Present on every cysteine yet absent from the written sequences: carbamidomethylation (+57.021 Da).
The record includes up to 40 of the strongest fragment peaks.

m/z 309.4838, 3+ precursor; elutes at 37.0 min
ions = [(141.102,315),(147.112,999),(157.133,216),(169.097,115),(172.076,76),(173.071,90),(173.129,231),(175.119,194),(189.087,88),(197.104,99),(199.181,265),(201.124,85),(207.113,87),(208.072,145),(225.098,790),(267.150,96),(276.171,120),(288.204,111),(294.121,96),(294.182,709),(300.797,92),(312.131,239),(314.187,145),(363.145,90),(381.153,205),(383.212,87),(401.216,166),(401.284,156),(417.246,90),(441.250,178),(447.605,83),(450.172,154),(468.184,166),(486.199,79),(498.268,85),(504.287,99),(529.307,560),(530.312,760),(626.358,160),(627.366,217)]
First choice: SHSSSFFK
Chance of being right: 99%
Mods: none; Molecular formula: C42H59N11O13; Theoretical neutral mass: 925.4294 Da; Precursor error: +0.2 ppm; Explained intensity: 42%; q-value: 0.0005; Protein: D-dopachrome decarboxylase (Ddt, P80254); Location: 76-83; Taxon: Rattus norvegicus; Precursor neutral mass: 925.430 Da; Order not shown by the fragments: S1-H2
Labelled peaks: 147.112 -> y1 | 197.104 -> a2 | 225.098 -> b2 | 276.171 -> y2-H2O | 294.121 -> b3-H2O | 294.182 -> y2 | 312.131 -> b3 | 381.153 -> b4-H2O | 441.250 -> y3 | 468.184 -> b5-H2O | 486.199 -> b5

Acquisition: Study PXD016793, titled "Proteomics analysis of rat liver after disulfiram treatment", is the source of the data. The sample was sourced from Rattus norvegicus. Recorded for this sample: strain: Sprague-Dawley; material: liver; treatment: none (standard diet alone); dose: 0 mg/kg body weight; medium: standard diet; time: 12 weeks. Proteolytic enzyme: trypsin. Data were collected with HCD fragmentation on Q Exactive.